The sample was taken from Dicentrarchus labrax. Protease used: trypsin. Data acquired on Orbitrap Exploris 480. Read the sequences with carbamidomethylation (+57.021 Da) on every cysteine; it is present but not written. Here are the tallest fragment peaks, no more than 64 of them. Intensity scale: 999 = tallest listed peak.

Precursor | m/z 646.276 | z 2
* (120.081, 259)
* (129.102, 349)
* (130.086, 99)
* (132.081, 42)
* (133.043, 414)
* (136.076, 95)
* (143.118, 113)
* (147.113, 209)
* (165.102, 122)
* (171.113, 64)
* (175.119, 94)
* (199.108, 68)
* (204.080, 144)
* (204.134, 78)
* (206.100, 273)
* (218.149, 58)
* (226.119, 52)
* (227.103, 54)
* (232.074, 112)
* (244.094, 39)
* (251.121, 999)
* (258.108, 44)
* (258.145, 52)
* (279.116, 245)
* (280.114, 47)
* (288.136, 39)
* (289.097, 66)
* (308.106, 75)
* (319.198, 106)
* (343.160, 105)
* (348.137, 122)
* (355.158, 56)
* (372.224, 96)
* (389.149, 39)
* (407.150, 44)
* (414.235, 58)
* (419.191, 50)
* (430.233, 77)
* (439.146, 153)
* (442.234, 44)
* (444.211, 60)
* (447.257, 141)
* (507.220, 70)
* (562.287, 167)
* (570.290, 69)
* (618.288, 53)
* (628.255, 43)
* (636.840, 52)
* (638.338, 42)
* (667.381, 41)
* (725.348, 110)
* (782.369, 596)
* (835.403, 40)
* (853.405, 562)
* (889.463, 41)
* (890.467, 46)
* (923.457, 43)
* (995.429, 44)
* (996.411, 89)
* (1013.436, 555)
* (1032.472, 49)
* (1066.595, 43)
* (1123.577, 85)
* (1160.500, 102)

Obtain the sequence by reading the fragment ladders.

With m/z 646.276 and charge 2+, the precursor has a neutral mass of 1290.537 Da.

For the y series, read from the C-terminus and start from water plus a proton (19.018):
y1 147.113: +128.095 = K
y2 218.149: +71.036 = A
y3 319.198: +101.049 = T
y4 447.257: +128.059 = Q
y5 562.287: +115.030 = D
y6 725.348: +163.061 = Y
y7 782.369: +57.021 = G
y8 853.405: +71.036 = A
y9 1013.436: +160.031 = C(+57.02)
y10 1160.500: +147.064 = F
What is left from the last y ion to MH+: 131.04 = M

From a start of one proton (1.007), the b ions read from the N-terminal end:
b2 279.116: +278.109 = a gap (could be D + Y, or F + M, in either order)
b3 439.146: +160.030 = C(+57.02)

The peptide that matches is MFCAGYDQTAK, with a calculated mass of 1290.537 Da.

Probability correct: 0.99
Explained peaks: 251.121 is a2; 782.369 is y7; 853.405 is y8; 1013.436 is y9; 133.043 is imm. C(cam); 129.102 is y1-H2O; 120.081 is imm. F; 279.116 is b2; 147.113 is y1; 562.287 is y5; 439.146 is b3; 204.080 is CA-CO internal; 447.257 is y4; 232.074 is CA internal; 725.348 is y6; 319.198 is y3; 1160.500 is y10; 130.086 is y1-NH3; 136.076 is imm. Y; 996.411 is y9-NH3; 430.233 is y4-NH3; 308.106 is FC internal; 507.220 is y9++; 289.097 is CAG internal; 218.149 is y2; 995.429 is y9-H2O; 835.403 is y8-H2O; 244.094 is DQ internal